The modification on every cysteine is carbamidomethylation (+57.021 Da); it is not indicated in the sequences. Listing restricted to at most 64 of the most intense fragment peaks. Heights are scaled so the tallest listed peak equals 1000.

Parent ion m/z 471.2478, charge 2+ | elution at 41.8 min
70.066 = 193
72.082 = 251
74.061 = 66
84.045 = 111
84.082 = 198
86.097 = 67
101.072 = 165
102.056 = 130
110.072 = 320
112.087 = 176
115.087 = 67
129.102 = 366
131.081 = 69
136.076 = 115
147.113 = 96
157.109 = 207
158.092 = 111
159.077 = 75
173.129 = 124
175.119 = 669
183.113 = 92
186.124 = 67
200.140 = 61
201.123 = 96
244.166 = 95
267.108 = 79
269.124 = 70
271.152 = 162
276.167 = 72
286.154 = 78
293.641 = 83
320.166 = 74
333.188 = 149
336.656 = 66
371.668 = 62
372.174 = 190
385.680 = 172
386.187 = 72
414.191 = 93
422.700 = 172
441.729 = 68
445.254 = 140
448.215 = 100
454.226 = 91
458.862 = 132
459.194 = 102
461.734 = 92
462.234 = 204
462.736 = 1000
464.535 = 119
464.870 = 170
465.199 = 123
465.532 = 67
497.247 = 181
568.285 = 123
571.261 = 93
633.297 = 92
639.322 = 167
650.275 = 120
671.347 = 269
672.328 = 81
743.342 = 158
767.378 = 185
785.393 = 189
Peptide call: RNPEAAQR
Certainty: confident, 99%
Mass error: -3.0 ppm | Intensity explained: 45% | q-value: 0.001 | Neutral mass: 940.481 Da
Assigned peaks:
70.066 = 193 "imm P"
72.082 = 251 "?"
74.061 = 66 "?"
84.045 = 111 "imm E-H2O"
84.082 = 198 "?"
86.097 = 67 "?"
101.072 = 165 "imm Q"
102.056 = 130 "imm E"
110.072 = 320 "?"
112.087 = 176 "imm R-NH3"
115.087 = 67 "?"
129.102 = 366 "?"
131.081 = 69 "?"
136.076 = 115 "?"
147.113 = 96 "?"
157.109 = 207 "y1-H2O"
158.092 = 111 "y1-NH3"
159.077 = 75 "?"
173.129 = 124 "?"
175.119 = 669 "y1"
183.113 = 92 "?"
186.124 = 67 "?"
200.140 = 61 "?"
201.123 = 96 "?"
244.166 = 95 "?"
267.108 = 79 "?"
269.124 = 70 "?"
271.152 = 162 "b2"
276.167 = 72 "?"
286.154 = 78 "y2-NH3"
293.641 = 83 "?"
320.166 = 74 "b6 2+"
333.188 = 149 "?"
336.656 = 66 "?"
371.668 = 62 "?"
372.174 = 190 "?"
385.680 = 172 "?"
386.187 = 72 "?"
414.191 = 93 "?"
422.700 = 172 "?"
441.729 = 68 "?"
445.254 = 140 "y4"
448.215 = 100 "?"
454.226 = 91 "?"
458.862 = 132 "?"
459.194 = 102 "?"
461.734 = 92 "?"
462.234 = 204 "?"
462.736 = 1000 "precursor-NH3 2+"
464.535 = 119 "?"
464.870 = 170 "?"
465.199 = 123 "?"
465.532 = 67 "?"
497.247 = 181 "b4"
568.285 = 123 "b5"
571.261 = 93 "?"
633.297 = 92 "?"
639.322 = 167 "b6"
650.275 = 120 "?"
671.347 = 269 "y6"
672.328 = 81 "?"
743.342 = 158 "?"
767.378 = 185 "b7"
785.393 = 189 "y7"

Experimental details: The digest was prepared with trypsin. Instrument and fragmentation method: Q Exactive, HCD.